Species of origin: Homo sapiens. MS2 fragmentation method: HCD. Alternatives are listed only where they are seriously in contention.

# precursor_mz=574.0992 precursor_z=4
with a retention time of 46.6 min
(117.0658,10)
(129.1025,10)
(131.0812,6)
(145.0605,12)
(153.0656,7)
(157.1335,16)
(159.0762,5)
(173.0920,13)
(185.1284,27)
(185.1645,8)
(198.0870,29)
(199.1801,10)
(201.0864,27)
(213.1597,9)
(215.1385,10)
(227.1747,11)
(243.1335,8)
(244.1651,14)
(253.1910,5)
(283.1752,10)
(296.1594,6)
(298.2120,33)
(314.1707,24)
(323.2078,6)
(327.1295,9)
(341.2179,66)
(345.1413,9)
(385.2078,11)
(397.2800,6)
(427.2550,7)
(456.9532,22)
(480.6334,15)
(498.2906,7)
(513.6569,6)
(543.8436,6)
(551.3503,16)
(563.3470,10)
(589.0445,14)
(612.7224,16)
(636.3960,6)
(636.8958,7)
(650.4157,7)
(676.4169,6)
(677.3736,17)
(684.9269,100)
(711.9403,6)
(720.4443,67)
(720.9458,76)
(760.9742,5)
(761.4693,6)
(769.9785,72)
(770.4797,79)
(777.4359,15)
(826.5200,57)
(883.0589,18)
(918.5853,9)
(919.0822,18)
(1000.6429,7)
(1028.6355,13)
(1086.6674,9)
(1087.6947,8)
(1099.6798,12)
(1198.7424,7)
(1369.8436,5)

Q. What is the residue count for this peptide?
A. The peptide is 23 residues long.

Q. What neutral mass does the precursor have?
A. The calculation (m/z − 1.00728) × 4 returns 2292.368 Da.

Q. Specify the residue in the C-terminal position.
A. K = lysine.

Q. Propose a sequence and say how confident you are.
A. GSAELALLVAPGKPRPGKPLPPK - almost certain, 99%

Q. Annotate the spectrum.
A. 244.1651 is y2 | 341.2179 is y3 | 551.3503 is y5 | 1086.6674 is y10 | 543.8436 is y10 2+ | 636.3960 is y12 2+ | 684.9269 is y13 2+ | 456.9532 is y13 3+ | 720.4443 is y14 2+ | 480.6334 is y14 3+ | 769.9785 is y15 2+ | 513.6569 is y15 3+ | 826.5200 is y16 2+ | 883.0589 is y17 2+ | 589.0445 is y17 3+ | 918.5853 is y18 2+ | 612.7224 is y18 3+ | 650.4157 is y19 3+ | 145.0605 is b2 | 345.1413 is b4 | 129.1025 is y1-H2O | 323.2078 is y3-H2O | 676.4169 is y13-NH3 2+ | 711.9403 is y14-NH3 2+ | 761.4693 is y15-NH3 2+ | 198.0870 is b3-H2O | 327.1295 is b4-H2O | 117.0658 is a2 | 131.0812 is int. SA-CO | 157.1335 is int. LA-CO | 159.0762 is int. SA | 173.0920 is int. AE-CO | 185.1284 is int. LA | 185.1645 is int. LV-CO | 199.1801 is int. LL-CO | 201.0864 is int. AE | 213.1597 is int. LV | 215.1385 is int. EL-CO | 227.1747 is int. LL | 243.1335 is int. EL | 283.1752 is int. PGK | 296.1594 is int. AEL-H2O | 298.2120 is int. LAL | 314.1707 is int. AEL | 385.2078 is int. AELA | 397.2800 is int. ALLV | 427.2550 is int. ELAL | 636.8958 is y12 2+ isotope | 720.9458 is y14 2+ isotope | 770.4797 is y15 2+ isotope | 919.0822 is y18 2+ isotope

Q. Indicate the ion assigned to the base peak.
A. The peak at m/z 684.9269 is assigned to y13 2+, which represents the last 13 residues (PGKPRPGKPLPPK), charge 2+.